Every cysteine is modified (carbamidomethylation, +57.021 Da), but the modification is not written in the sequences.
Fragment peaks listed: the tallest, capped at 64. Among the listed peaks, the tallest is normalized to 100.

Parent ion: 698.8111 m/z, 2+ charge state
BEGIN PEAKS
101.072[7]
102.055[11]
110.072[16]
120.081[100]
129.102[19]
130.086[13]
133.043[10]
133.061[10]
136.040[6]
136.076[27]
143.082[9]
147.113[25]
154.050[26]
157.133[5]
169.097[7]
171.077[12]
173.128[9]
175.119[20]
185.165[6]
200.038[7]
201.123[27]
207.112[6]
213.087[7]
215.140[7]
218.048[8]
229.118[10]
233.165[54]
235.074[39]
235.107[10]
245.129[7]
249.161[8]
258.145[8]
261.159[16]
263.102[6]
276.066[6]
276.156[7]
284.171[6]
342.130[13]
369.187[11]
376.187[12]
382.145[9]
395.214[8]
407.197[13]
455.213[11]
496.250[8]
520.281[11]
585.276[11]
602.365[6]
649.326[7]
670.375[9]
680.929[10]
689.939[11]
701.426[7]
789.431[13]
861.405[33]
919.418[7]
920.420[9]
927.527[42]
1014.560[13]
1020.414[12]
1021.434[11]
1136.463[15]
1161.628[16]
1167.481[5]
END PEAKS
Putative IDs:
#1 LFDCPDELMEK (0.60)
#2 FLDCPDELMEK (0.35)
More than one sequence is compatible with the scan.
Precursor neutral mass: 1395.608 Da
What each peak is under the best match: 147.113 [y1 +K] | 276.156 [y2 +E] | 407.197 [y3 +M] | 520.281 [y4 +L] | 649.326 [y5 +E] | 861.405 [y7 +PD] | 1021.434 [y8 +C] | 1136.463 [y9 +D] | 261.159 [b2 +LF] | 376.187 [b3 +D] | 129.102 [y1-H2O] | 130.086 [y1-NH3] | 258.145 [y2-H2O] | 233.165 [a2] | 342.130 [internal PDE] | 455.213 [internal PDEL] | 102.055 [Imm-E] | 120.081 [Imm-F] | 133.043 [Imm-C(cam)]

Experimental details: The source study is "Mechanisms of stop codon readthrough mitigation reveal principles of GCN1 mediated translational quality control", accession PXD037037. The study's record names Caenorhabditis elegans and Homo sapiens. The enzyme used for digestion was trypsin. Instrument: Q Exactive HF, HCD.